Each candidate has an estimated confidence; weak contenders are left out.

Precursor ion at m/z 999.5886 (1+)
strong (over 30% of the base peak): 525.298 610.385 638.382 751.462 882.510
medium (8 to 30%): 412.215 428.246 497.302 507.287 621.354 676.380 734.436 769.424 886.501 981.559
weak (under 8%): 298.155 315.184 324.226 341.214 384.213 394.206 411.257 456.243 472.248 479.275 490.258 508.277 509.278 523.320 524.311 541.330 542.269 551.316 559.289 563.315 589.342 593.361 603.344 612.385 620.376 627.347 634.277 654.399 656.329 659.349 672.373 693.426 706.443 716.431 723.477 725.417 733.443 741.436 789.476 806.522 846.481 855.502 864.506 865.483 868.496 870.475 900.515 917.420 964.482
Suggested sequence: IPISNILMV, 99%
PTMs: none; Formula: C46H82N10O12S; Calculated mass: 998.5834 Da; Share of listed intensity explained: 77%; Backbone bonds with an ion: 7 of 8; Observed mass: 998.581 Da
Peak labels:
mz,ion
324.226,b3
341.214,NIL internal
411.257,b4
412.215,PISN internal
428.246,ISNI internal
497.302,a5
507.287,b5-H2O
508.277,b5-NH3
525.298,b5
589.342,y5
610.385,a6
620.376,b6-H2O
621.354,b6-NH3
638.382,b6
659.349,y6-NH3
676.380,y6
723.477,a7
733.443,b7-H2O
734.436,b7-NH3
751.462,b7
864.506,b8-H2O
865.483,b8-NH3
868.496,y8-H2O
882.510,b8
886.501,y8
981.559,prec-H2O

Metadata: Organism of origin: Homo sapiens. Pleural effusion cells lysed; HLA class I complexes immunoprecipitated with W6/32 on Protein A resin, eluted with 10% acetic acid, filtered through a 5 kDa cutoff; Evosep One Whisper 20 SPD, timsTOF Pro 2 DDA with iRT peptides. Recorded for this sample: material: pleural effusion cells; clinical group: epithelioid malignant pleural mesothelioma; extract: HLA class I peptides (W6/32 immunoprecipitation). Take into account that no protease digestion was applied to these peptides. Instrument of acquisition: Bruker Daltonics timsTOF series.